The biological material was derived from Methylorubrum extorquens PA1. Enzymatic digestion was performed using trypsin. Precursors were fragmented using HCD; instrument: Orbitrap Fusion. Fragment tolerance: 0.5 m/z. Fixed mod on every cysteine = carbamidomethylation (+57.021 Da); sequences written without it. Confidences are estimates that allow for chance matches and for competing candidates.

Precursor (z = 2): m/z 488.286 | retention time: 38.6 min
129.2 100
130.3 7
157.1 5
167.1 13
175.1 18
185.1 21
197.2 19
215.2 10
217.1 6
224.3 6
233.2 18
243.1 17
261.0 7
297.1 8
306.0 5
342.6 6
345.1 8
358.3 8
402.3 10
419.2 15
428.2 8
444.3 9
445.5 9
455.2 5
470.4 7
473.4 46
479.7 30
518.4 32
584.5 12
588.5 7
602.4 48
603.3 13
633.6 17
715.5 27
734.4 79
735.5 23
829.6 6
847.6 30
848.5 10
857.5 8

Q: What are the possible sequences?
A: KITDVLMR
Chance of being right: 99%
Other candidates: none close

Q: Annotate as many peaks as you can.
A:
- y1-H2O, 157.1
- y1, 175.1
- b2-H2O, 224.3
- y2, 306.0
- y3-NH3, 402.3
- y3, 419.2
- prec-H2O++, 479.7
- y4, 518.4
- y5, 633.6
- y6, 734.4
- y6 isotope, 735.5
- y7-H2O, 829.6
- y7, 847.6
- y7 isotope, 848.5

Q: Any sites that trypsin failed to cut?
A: 1 altogether: after K1.